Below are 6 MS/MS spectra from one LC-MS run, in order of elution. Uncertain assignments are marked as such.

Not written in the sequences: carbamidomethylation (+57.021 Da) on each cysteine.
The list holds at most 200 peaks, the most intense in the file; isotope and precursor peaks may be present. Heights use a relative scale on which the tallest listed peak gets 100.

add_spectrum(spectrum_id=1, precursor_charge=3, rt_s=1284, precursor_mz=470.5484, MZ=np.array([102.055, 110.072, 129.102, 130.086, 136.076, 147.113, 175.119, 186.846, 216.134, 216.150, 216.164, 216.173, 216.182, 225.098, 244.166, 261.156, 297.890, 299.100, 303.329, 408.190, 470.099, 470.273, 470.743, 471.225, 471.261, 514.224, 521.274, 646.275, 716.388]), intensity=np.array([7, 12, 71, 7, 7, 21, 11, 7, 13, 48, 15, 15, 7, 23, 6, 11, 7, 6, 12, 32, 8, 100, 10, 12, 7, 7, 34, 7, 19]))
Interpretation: no peptide assigned

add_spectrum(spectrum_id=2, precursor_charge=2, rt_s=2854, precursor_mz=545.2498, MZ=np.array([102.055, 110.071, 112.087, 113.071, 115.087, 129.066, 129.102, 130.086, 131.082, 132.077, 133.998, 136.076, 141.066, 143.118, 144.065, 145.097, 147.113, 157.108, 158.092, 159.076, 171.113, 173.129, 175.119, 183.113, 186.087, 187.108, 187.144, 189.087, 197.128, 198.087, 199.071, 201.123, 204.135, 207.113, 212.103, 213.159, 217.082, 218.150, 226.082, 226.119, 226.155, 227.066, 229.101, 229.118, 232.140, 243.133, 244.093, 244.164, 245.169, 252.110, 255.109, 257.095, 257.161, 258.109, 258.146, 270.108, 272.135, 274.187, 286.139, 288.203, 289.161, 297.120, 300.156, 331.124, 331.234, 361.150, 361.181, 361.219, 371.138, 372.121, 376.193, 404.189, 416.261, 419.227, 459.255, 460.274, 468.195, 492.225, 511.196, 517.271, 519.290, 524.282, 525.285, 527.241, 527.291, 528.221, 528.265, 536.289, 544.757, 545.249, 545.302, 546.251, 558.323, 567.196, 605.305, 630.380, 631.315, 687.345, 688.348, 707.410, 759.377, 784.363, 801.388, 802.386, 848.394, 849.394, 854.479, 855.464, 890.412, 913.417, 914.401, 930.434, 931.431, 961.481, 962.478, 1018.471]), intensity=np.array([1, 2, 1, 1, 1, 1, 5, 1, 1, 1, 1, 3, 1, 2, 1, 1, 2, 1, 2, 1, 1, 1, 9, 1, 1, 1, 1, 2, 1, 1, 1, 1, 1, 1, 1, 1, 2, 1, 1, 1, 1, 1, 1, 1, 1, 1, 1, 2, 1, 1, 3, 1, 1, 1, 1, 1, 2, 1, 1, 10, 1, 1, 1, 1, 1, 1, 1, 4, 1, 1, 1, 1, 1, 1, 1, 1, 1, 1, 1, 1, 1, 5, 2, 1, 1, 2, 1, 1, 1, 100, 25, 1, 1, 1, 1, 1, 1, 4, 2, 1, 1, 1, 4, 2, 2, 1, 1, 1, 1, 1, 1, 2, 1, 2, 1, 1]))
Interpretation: unassigned

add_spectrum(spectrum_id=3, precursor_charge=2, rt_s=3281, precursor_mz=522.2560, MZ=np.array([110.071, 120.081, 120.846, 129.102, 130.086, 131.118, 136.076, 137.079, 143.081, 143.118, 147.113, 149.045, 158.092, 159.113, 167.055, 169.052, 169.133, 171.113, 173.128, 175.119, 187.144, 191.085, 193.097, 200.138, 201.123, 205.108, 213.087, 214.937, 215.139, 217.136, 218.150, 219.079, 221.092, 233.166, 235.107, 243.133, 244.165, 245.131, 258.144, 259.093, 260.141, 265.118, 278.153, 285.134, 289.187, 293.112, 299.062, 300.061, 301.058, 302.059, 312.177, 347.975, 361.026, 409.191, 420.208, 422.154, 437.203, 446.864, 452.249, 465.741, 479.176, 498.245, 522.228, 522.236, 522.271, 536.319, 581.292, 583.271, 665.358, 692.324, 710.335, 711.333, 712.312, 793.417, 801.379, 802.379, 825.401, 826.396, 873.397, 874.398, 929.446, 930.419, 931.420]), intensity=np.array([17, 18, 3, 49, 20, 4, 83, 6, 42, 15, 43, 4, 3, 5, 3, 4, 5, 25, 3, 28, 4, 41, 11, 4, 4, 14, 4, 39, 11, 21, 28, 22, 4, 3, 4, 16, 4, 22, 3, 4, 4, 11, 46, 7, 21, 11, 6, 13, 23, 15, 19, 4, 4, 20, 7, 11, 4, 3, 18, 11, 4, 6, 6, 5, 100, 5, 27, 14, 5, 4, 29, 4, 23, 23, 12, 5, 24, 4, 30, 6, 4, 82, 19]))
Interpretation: LGYEEYAAK
Confidence: 99%
Chemical formula: C48H70N10O16
Precursor mass error: +0.3 ppm
Explained intensity: 40%
Peak assignments: 136.08 imm(Y), 930.42 y8, 129.10 y1-H2O, 147.11 y1, 873.40 y7, 710.34 y6, 218.15 y2, 581.29 y5, 171.11 b2, 289.19 y3, 130.09 y1-NH3, 931.42 y8 isotope, 452.25 y4, 143.12 a2, 422.15 int YEE, 874.40 y7 isotope, 137.08 imm(Y) isotope, 201.12 y2-NH3, 711.33 y6 isotope, 692.32 y6-H2O, 437.20 y7++, 200.14 y2-H2O, 479.18 int GYEE

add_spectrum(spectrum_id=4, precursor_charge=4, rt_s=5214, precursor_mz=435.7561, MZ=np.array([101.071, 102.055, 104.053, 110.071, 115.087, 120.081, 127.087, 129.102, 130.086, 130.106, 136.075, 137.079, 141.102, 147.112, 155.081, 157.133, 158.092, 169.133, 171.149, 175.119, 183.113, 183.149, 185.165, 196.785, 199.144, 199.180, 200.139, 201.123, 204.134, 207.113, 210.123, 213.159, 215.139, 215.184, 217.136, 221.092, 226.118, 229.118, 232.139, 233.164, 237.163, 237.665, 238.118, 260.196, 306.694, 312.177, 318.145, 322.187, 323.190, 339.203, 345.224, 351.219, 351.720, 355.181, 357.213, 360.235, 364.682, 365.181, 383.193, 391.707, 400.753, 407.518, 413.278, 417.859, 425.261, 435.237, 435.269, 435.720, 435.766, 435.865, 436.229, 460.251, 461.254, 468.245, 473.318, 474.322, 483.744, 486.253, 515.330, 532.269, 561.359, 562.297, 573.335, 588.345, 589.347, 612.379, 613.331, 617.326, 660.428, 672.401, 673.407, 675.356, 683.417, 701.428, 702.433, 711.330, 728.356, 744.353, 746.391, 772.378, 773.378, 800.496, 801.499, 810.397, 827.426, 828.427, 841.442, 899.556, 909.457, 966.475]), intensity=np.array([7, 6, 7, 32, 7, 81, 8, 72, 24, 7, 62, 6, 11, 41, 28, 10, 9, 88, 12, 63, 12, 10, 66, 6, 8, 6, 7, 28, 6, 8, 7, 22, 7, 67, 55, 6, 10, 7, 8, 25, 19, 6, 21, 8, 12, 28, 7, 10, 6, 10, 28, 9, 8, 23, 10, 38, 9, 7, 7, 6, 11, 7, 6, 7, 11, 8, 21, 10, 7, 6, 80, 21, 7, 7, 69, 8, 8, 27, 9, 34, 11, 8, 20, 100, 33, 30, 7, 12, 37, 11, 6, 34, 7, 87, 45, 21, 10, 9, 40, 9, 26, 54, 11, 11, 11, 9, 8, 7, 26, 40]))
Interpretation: no confident match

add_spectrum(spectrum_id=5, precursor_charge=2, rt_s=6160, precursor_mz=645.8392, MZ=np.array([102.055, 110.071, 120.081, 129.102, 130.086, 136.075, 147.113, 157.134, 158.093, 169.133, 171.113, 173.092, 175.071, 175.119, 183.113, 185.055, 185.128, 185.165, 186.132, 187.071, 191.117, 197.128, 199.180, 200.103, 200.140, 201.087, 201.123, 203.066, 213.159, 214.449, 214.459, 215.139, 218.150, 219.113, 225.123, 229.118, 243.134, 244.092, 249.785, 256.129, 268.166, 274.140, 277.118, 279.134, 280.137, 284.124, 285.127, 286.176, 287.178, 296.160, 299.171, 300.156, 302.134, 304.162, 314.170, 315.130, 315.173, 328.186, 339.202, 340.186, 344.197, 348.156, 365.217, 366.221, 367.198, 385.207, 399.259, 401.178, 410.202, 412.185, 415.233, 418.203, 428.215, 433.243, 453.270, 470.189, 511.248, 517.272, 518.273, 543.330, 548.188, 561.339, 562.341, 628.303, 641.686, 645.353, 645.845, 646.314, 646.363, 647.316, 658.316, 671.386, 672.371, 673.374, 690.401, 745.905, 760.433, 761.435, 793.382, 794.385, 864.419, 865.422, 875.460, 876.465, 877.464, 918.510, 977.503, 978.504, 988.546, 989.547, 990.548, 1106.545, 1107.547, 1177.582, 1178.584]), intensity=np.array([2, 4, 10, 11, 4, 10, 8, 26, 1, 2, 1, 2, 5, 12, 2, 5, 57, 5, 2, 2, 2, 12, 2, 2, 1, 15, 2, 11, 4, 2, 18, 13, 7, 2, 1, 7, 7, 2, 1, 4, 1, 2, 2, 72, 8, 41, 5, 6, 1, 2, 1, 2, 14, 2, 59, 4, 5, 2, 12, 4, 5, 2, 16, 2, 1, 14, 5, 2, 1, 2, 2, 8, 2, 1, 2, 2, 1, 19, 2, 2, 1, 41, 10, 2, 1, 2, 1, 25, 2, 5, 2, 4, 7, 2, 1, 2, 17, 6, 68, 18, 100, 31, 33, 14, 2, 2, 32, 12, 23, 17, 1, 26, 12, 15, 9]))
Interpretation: IAEIAFEVNER
Confidence: 99%
Chemical formula: C57H91N15O19
Precursor mass error: +1.8 ppm
Explained intensity: 52%
Peak assignments: 864.42 y7, 793.38 y6, 314.17 b3, 185.13 b2, 977.50 y8, 865.42 y7 isotope, 1106.55 y9, 157.13 a2, 517.27 y4, 794.39 y6 isotope, 201.09 int AE, 1177.58 y10, 385.21 int AEIA, 215.14 int EI-CO, 175.12 y1, 1107.55 y9 isotope, 978.50 y8 isotope, 120.08 imm(F), 1178.58 y10 isotope, 418.20 y3, 243.13 int EI, 229.12 int EV, 286.18 a3, 315.17 b3 isotope, 304.16 y2, 628.30 y5-H2O, 518.27 y4 isotope, 102.06 imm(E), 401.18 y3-NH3, 348.16 int AFE, 219.11 int AF, 201.12 int EV-CO, 173.09 int AE-CO, 244.09 int NE, 277.12 int FE, 296.16 b3-H2O, 186.13 b2 isotope, 191.12 int AF-CO, 158.09 y1-NH3, 287.18 a3 isotope, 225.12 int EI-H2O

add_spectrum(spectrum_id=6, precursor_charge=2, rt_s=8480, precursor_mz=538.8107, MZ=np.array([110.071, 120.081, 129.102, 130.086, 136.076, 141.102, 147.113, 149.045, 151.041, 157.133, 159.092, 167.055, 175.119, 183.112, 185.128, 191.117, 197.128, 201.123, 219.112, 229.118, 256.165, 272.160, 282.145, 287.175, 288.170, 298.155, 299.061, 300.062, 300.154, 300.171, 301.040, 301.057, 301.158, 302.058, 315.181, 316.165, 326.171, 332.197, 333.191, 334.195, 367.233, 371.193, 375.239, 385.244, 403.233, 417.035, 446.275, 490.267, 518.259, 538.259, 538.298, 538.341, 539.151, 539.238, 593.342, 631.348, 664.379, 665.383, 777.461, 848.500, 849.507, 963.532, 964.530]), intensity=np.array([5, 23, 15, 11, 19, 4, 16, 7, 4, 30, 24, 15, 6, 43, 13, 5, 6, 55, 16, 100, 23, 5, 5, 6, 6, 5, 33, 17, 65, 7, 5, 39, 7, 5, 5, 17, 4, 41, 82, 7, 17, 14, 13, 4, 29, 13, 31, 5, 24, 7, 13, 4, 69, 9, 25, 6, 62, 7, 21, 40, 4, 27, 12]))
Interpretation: LDAIAFIWK
Confidence: 70%
Not ruled out: LDAIAFLWK [30%]
The sequence fits with Ile and with Leu.
Peak assignments (best match): 229.12 b2, 333.19 y2, 300.15 b3, 664.38 y5, 201.12 a2, 332.20 int IAF, 848.50 y7, 446.28 y3, 157.13 int AI-CO, 403.23 int AIAF, 963.53 y8, 593.34 y4, 159.09 imm(W), 120.08 imm(F), 256.17 int AIA, 777.46 y6, 316.17 y2-NH3, 147.11 y1, 219.11 int AF, 129.10 y1-H2O, 371.19 int DAIA, 185.13 int AI, 964.53 y8 isotope, 130.09 y1-NH3, 665.38 y5 isotope, 300.17 int IW, 334.20 y2 isotope, 631.35 b6, 272.16 a3, 315.18 y2-H2O, 191.12 int AF-CO, 282.15 b3-H2O, 849.51 y7 isotope

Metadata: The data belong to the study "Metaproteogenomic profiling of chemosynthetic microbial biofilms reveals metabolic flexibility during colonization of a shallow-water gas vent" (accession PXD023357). Experimental condition: organism: microbial mat metagenome (Epsilon- and Gammaproteobacteria); material: filamentous microbial biofilm; setting: shallow-water marine gas vent, about 3 m depth; extract: total protein, Laemmli buffer and urea, in-gel trypsin digest; method: label-free nanoLC-MS/MS, C18, Q Exactive HF, data-dependent acquisition. Proteolysis was carried out with trypsin.